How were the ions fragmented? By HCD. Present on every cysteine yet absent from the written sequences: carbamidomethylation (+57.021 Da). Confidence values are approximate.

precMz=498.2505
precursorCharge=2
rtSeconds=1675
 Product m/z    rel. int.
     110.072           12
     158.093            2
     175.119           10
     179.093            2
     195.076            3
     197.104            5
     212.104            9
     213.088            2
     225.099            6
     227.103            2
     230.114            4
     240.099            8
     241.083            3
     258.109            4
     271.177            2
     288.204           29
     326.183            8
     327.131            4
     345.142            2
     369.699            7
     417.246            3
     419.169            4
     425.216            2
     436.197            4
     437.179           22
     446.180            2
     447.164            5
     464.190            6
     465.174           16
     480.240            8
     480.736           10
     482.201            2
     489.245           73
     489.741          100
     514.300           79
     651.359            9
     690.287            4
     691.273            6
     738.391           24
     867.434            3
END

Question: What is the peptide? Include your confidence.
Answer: {"QESHPELR": 0.99}

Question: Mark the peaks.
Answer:
- 489.74: prec-17^2
- 514.30: y(4)
- 489.25: prec-18^2
- 288.20: y(2)
- 738.39: y(6)
- 465.17: b(4)-17
- 110.07: imm. H
- 175.12: y(1)
- 651.36: y(5)
- 240.10: b(2)-18
- 326.18: y(5)^2
- 369.70: y(6)^2
- 691.27: b(6)-17
- 464.19: b(4)-18
- 225.10: internal SH
- 197.10: internal SH-28
- 258.11: b(2)
- 230.11: a(2)
- 690.29: b(6)-18
- 327.13: b(3)-18
- 867.43: y(7)
- 417.25: y(3)
- 241.08: b(2)-17
- 425.22: y(7)-18^2
- 227.10: internal PE
- 345.14: b(3)
- 271.18: y(2)-17
- 158.09: y(1)-17
- 482.20: b(4)

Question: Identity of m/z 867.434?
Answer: m/z 867.434 represents y(7), namely the last 7 residues (ESHPELR), charge 1+.

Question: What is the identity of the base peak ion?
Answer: The m/z 489.741 peak is prec-17^2, meaning the whole peptide after loss of ammonia.